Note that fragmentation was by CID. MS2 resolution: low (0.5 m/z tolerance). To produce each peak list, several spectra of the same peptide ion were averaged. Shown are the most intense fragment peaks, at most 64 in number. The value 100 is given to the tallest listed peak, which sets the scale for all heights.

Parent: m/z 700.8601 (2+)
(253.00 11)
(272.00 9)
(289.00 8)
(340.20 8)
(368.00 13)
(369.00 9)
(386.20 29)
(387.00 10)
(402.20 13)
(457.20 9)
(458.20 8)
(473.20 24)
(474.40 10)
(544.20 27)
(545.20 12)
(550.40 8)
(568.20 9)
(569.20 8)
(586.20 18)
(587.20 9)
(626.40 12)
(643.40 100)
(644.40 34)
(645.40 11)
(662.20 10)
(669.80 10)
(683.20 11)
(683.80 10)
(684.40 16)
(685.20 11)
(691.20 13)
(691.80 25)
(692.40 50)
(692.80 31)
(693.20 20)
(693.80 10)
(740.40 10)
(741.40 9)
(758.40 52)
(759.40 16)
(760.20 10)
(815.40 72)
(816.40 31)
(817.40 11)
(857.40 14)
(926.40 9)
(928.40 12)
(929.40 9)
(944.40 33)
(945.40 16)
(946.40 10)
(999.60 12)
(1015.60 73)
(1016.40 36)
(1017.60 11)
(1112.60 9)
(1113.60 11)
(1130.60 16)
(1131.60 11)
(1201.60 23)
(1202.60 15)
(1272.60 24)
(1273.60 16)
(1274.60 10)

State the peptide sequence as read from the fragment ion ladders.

The precursor's neutral mass is 1399.706 Da, given m/z 700.8601 and charge 2+.

y ladder, read from the C-terminal end, beginning with water plus a proton (19.018):
y2 289.00: +269.98 = a gap that may be N + R (this step gives no order)
y3 402.20: +113.20 = L/I
y4 473.20: +71.00 = A
y5 544.20: +71.00 = A
y7 758.40: +214.20 = a gap that may be D + V, or L/I + T (this step gives no order)
y8 815.40: +57.00 = G
y9 944.40: +129.00 = E
y10 1015.60: +71.20 = A
y11 1130.60: +115.00 = D
y12 1201.60: +71.00 = A
y13 1272.60: +71.00 = A
From the last y ion to the intact peptide (MH+): 128.11 = K/Q

b series (read from the N-terminus; start 1.007, a proton):
b 386.20: +385.19 = a stretch of undetermined residues
b 457.20: +71.00 = A
b 586.20: +129.00 = E
b 857.40: +271.20 = a gap that may be D + R (this step gives no order)
b 928.40: +71.00 = A
b 999.60: +71.20 = A
b 1112.60: +113.00 = L/I
MH+ - H2O - last b ion: 270.10 = a gap that may be N + R (this step gives no order)

Sequence with mass gaps: (K/Q)AADAEG(214.20 Da)AAL(269.98 Da). Read L as L or I.

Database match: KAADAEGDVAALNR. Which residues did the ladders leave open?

214.20: DV, 214.095 by calculation
269.98: NR, 270.144 by calculation
Peptide mass: 1399.706 Da (calculated).

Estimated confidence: very high
Fragment ions: y2 = 289.00, y3 = 402.20, y4 = 473.20, y5 = 544.20, y7 = 758.40, y8 = 815.40, y9 = 944.40, y10 = 1015.60, y11 = 1130.60, y12 = 1201.60, y13 = 1272.60, b4 = 386.20, b5 = 457.20, b6 = 586.20, b9 = 857.40, b10 = 928.40, b11 = 999.60, b12 = 1112.60, b6-H2O = 568.20, y6-NH3 or b7-NH3 = 626.40, y6 or b7 = 643.40, b8-H2O or y7-H2O = 740.40, parent-H2O++ = 691.80, parent-NH3++ = 692.80, y4 isotope = 474.40, y5 isotope = 545.20, b6 isotope = 587.20, y7 isotope = 759.40, y8 isotope = 816.40, y9 isotope = 945.40, y10 isotope = 1016.40, y11 isotope = 1131.60, y12 isotope = 1202.60, y13 isotope = 1273.60